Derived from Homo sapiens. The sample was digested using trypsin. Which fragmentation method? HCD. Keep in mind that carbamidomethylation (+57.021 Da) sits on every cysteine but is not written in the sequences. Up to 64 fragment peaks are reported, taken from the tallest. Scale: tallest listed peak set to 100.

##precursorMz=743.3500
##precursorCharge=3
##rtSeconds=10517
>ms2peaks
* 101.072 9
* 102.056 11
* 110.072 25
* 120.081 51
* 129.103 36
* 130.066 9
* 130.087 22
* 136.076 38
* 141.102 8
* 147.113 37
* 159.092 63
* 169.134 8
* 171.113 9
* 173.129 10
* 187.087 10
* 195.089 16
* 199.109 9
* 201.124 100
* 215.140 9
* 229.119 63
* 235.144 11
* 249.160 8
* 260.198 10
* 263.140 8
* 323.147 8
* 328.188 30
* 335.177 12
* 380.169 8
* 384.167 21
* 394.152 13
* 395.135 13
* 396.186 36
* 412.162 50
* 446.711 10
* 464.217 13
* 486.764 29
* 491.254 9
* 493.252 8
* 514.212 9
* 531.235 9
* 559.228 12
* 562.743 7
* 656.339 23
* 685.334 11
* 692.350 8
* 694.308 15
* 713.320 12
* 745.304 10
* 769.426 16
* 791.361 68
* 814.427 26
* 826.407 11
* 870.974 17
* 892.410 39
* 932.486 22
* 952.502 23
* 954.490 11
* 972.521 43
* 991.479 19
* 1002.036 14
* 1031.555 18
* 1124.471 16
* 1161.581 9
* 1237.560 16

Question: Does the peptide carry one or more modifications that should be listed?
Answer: Yes: cyclisation to pyroglutamate on the N-terminus.

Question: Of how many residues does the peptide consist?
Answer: Peptide length = 19 residues.

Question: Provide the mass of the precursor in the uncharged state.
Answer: 2227.028 Da, which is the difference m/z − 1.00728 multiplied by 3.

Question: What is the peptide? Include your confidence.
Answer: [Gln->pyro-Glu]-QNWFWGHQGLVTPTEEGMK [confident]

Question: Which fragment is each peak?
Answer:
101.072	Imm-Q
102.056	Imm-E
110.072	Imm-H
120.081	Imm-F
129.103	y(1)-18
130.087	y(1)-17
147.113	y(1)
159.092	Imm-W
171.113	int GL
173.129	int VT-28
195.089	int GH
199.109	int TP
201.124	int VT
323.147	int GHQ
335.177	y(3)
380.169	int GHQG
384.167	a(3)
394.152	b(3)-18
395.135	b(3)-17
396.186	y(7)^2
412.162	b(3)
446.711	y(8)^2
464.217	y(4)
514.212	int PTEEG
531.235	a(4)
559.228	b(4)
562.743	b(9)^2
694.308	y(6)
745.304	b(5)
791.361	y(7)
826.407	y(15)-18^2
892.410	y(8)
991.479	y(9)
1124.471	b(9)
1161.581	y(11)
1237.560	b(10)

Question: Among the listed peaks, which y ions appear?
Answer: y1, y3, y4, y6, y7, y8, y9 and y11.

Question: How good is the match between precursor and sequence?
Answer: Calc. m/z 743.3458, error +5.6 ppm.

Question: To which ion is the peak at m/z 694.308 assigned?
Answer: The ion at m/z 694.308 is y(6), corresponding to the last 6 residues (TEEGMK), charge 1+.